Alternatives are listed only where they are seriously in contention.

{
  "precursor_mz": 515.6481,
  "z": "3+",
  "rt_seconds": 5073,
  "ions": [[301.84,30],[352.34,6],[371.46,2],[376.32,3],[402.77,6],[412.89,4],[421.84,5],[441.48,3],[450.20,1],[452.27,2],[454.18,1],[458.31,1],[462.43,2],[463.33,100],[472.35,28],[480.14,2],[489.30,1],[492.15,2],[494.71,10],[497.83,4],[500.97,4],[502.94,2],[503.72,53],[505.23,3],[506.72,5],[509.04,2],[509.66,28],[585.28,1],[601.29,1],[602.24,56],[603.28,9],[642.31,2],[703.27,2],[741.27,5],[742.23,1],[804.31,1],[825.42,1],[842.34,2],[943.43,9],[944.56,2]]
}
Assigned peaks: b(7)-H2O++ = 463.33; y(3) = 602.24; y(3)++ = 301.84; prec-H2O+++ = 509.66; b(7)++ = 472.35; y(3) iso1 = 603.28; b(7) = 943.43; y(5)++ = 402.77; y(4)++ = 352.34; b(6)++ = 421.84; b(5) = 741.27; y(2) = 505.23; y(1) = 376.32; b(7) iso1 = 944.56; b(4) = 642.31; b(5) iso1 = 742.23; y(5) = 804.31
Rank 1: (+229.16)-ADLIVTTPEK(+229.16), probability 99%
Modifications: a TMT 6/10/11-plex tag on the N-terminus and a TMT 6/10/11-plex tag on K10; Error: -0.2 ppm; Share of listed intensity explained: 73%; Bonds covered: 6 of 9; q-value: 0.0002; Source protein: Activating signal cointegrator 1 complex subunit 3 (Ascc3, E9PZJ8); Organism: Mus musculus; Observed mass: 1543.922 Da; Order taken from the database: A1-I4

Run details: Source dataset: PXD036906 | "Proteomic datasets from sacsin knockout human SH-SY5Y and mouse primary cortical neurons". Species: Mus musculus. Proteins were proteolysed with trypsin. Fragmentation technique: CID. Fragment m/z values are accurate only to about 0.5.